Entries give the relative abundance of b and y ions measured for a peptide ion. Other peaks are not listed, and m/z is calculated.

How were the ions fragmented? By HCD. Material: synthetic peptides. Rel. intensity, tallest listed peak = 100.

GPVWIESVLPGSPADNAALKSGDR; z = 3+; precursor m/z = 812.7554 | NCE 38
155.081 / 100.0 b2, 175.119 / 45.1 y1, 254.150 / 46.5 b3, 347.167 / 9.3 y3, 434.199 / 43.3 y4,
440.229 / 43.7 b4, 466.251 / 6.4 y9 2+, 523.765 / 11.0 y10 2+, 553.313 / 17.8 b5, 559.283 / 8.5 y11 2+,
562.294 / 33.2 y5, 607.810 / 71.6 y12 2+, 651.326 / 23.9 y13 2+, 675.378 / 32.3 y6, 679.837 / 6.2 y14 2+,
682.356 / 8.8 b6, 728.363 / 81.1 y15 2+, 746.416 / 41.4 y7, 769.388 / 5.0 b7, 784.905 / 11.4 y16 2+,
817.453 / 23.9 y8, 868.456 / 7.5 b8, 931.496 / 61.4 y9, 1046.522 / 28.4 y10, 1117.560 / 23.1 y11,
1214.612 / 69.3 y12, 1301.644 / 9.4 y13, 1358.666 / 22.8 y14, 1455.719 / 94.7 y15, 1568.803 / 4.8 y16

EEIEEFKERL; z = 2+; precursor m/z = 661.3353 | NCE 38
132.102 / 0.9 y1, 259.092 / 93.9 b2, 288.203 / 22.7 y2, 346.708 / 3.8 y5 2+, 372.177 / 13.1 b3,
411.229 / 2.4 y6 2+, 417.246 / 22.0 y3, 475.751 / 10.9 y7 2+, 501.219 / 2.4 b4, 532.293 / 4.8 y8 2+,
545.341 / 34.7 y4, 595.788 / 5.0 b9 2+, 596.814 / 1.0 y9 2+, 692.409 / 63.7 y5, 821.452 / 64.3 y6,
950.494 / 100.0 y7, 1063.578 / 35.5 y8, 1192.621 / 4.1 y9

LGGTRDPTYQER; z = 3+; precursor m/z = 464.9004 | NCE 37
171.113 / 5.8 b2, 175.119 / 25.4 y1, 228.134 / 0.3 b3, 298.145 / 1.4 y4 2+, 300.659 / 0.6 b6 2+,
304.162 / 5.1 y2, 432.220 / 10.0 y3, 485.283 / 1.0 b5, 532.760 / 1.6 y8 2+, 583.283 / 2.4 y9 2+,
595.283 / 17.1 y4, 600.310 / 5.5 b6, 609.791 / 1.9 b11 2+, 611.794 / 16.7 y10 2+, 640.305 / 100.0 y11 2+,
696.331 / 6.4 y5, 793.384 / 56.1 y6, 798.410 / 1.5 b8, 908.411 / 8.5 y7

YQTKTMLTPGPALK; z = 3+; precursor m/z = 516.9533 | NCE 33
147.113 / 6.9 y1, 214.647 / 1.0 y4 2+, 260.197 / 4.1 y2, 291.684 / 40.9 y6 2+, 292.129 / 17.0 b2,
331.234 / 0.8 y3, 342.208 / 4.7 y7 2+, 377.184 / 1.0 b6 2+, 393.177 / 2.7 b3, 428.287 / 15.7 y4,
433.726 / 1.0 b7 2+, 484.250 / 1.7 b8 2+, 485.308 / 18.9 y5, 521.272 / 1.1 b4, 561.287 / 1.4 b10 2+,
578.842 / 0.9 y11 2+, 582.361 / 100.0 y6, 622.320 / 4.4 b5, 629.365 / 3.6 y12 2+, 683.409 / 16.0 y7,
693.395 / 1.6 y13 2+, 753.360 / 7.8 b6, 796.493 / 3.7 y8, 866.444 / 6.5 b7, 927.533 / 2.5 y9,
967.492 / 1.4 b8, 1028.581 / 4.6 y10

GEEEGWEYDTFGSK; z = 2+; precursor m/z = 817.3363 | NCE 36
147.113 / 11.6 y1, 187.071 / 100.0 b2, 234.145 / 16.1 y2, 291.166 / 54.0 y3, 316.114 / 28.4 b3,
438.235 / 50.0 y4, 445.157 / 2.1 b4, 539.282 / 58.1 y5, 654.309 / 41.8 y6, 688.257 / 3.7 b6,
817.373 / 58.7 y7, 946.415 / 56.6 y8, 1132.495 / 14.4 y9, 1189.516 / 29.5 y10, 1318.559 / 5.1 y11

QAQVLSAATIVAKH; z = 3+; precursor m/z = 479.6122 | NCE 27
156.077 / 50.4 y1, 200.103 / 19.5 b2, 284.172 / 8.5 y2, 328.162 / 6.6 b3, 334.708 / 17.7 y6 2+,
355.209 / 20.4 y3, 370.227 / 22.3 y7 2+, 405.745 / 20.9 y8 2+, 427.230 / 10.2 b4, 449.261 / 66.8 y9 2+,
454.277 / 52.5 y4, 505.803 / 100.0 y10 2+, 540.314 / 7.0 b5, 555.338 / 55.5 y11 2+, 567.361 / 29.0 y5,
619.367 / 8.5 y12 2+, 654.885 / 10.7 y13 2+, 668.409 / 44.6 y6, 739.446 / 19.5 y7, 810.483 / 7.1 y8,
897.515 / 19.6 y9, 1010.599 / 7.7 y10

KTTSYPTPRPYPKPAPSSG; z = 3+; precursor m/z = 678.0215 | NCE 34
163.071 / 6.2 y2, 230.150 / 10.4 b2, 250.103 / 9.0 y3, 331.198 / 1.5 b3, 347.156 / 100.0 y4,
418.193 / 5.8 y5, 515.246 / 27.0 y6, 516.777 / 1.7 b9 2+, 581.293 / 6.4 b5, 627.336 / 5.4 y12 2+,
643.341 / 1.9 y7, 646.835 / 2.4 b11 2+, 677.859 / 2.6 y13 2+, 678.346 / 34.2 b6, 695.362 / 1.7 b12 2+,
726.386 / 32.7 y14 2+, 740.394 / 4.9 y8, 759.409 / 3.5 b13 2+, 779.393 / 1.5 b7, 807.917 / 11.0 y15 2+,
807.936 / 11.0 b14 2+, 843.454 / 5.0 b15 2+, 851.433 / 9.7 y16 2+, 901.957 / 23.7 y17 2+, 903.457 / 2.8 y9,
952.481 / 18.2 y18 2+, 1000.510 / 2.9 y10, 1253.664 / 2.9 y12, 1354.711 / 0.6 y13, 1389.716 / 3.7 b12,
1451.764 / 3.7 y14

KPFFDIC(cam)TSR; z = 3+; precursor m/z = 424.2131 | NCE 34
175.119 / 100.0 y1, 182.103 / 1.1 y3 2+, 226.155 / 17.2 b2, 262.118 / 12.0 y4 2+, 262.151 / 29.2 y2,
318.660 / 1.6 y5 2+, 363.199 / 88.7 y3, 373.223 / 19.1 b3, 520.292 / 13.5 b4, 523.229 / 99.0 y4,
635.319 / 78.1 b5, 636.313 / 33.0 y5, 748.403 / 17.5 b6, 751.340 / 2.1 y6

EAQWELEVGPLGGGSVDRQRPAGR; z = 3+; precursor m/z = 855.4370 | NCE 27
175.119 / 7.5 y1, 329.146 / 41.2 b3, 400.230 / 7.0 y4, 420.749 / 39.5 y7 2+, 515.225 / 16.6 b4,
644.267 / 18.1 b5, 757.352 / 14.5 b6, 761.914 / 43.1 y15 2+, 790.424 / 100.0 y16 2+, 839.958 / 64.1 y17 2+,
886.394 / 15.1 b7, 904.480 / 51.2 y18 2+, 961.022 / 67.0 y19 2+, 1025.543 / 60.0 y20 2+, 1118.583 / 54.4 y21 2+

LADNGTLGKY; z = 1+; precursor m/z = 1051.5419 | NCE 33
310.176 / 64.2 y2, 367.198 / 95.7 y3, 471.220 / 25.1 b5, 480.282 / 100.0 y4, 572.267 / 63.5 b6,
581.329 / 33.8 y5, 638.351 / 68.6 y6, 685.352 / 26.2 b7, 752.394 / 93.5 y7, 867.421 / 56.7 y8,
870.468 / 43.8 b9

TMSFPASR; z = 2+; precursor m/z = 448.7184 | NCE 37
175.119 / 26.5 y1, 215.624 / 11.0 y4 2+, 233.095 / 19.5 b2, 262.151 / 5.9 y2, 320.127 / 5.1 b3,
333.188 / 6.4 y3, 430.241 / 71.5 y4, 564.249 / 16.9 b5, 577.309 / 16.9 y5, 664.341 / 100.0 y6,
795.382 / 5.6 y7

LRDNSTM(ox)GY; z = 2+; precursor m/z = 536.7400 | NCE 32
182.081 / 83.9 y1, 239.103 / 100.0 y2, 270.192 / 9.1 b2, 344.175 / 4.3 b6 2+, 386.138 / 22.9 y3,
499.262 / 27.3 b4, 586.294 / 19.4 b5, 687.342 / 63.9 b6, 834.377 / 84.5 b7, 891.399 / 43.6 b8,
959.389 / 6.0 y8

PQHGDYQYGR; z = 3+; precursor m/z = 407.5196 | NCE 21
198.106 / 7.9 y3 2+, 232.140 / 21.9 y2, 268.117 / 34.5 b5 2+, 343.666 / 5.6 y5 2+, 349.648 / 15.7 b6 2+,
395.204 / 100.0 y3, 413.678 / 33.1 b7 2+, 523.262 / 24.5 y4, 535.226 / 23.5 b5, 686.326 / 11.2 y5,
698.289 / 16.6 b6, 826.348 / 9.7 b7

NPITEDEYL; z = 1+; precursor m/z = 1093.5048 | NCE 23
212.103 / 5.0 b2, 325.187 / 27.2 b3, 426.235 / 18.0 b4, 555.277 / 17.7 b5, 668.277 / 3.0 y5,
670.304 / 31.9 b6, 769.325 / 28.1 y6, 799.347 / 100.0 b7, 882.409 / 4.2 y7, 962.410 / 96.6 b8,
979.462 / 25.1 y8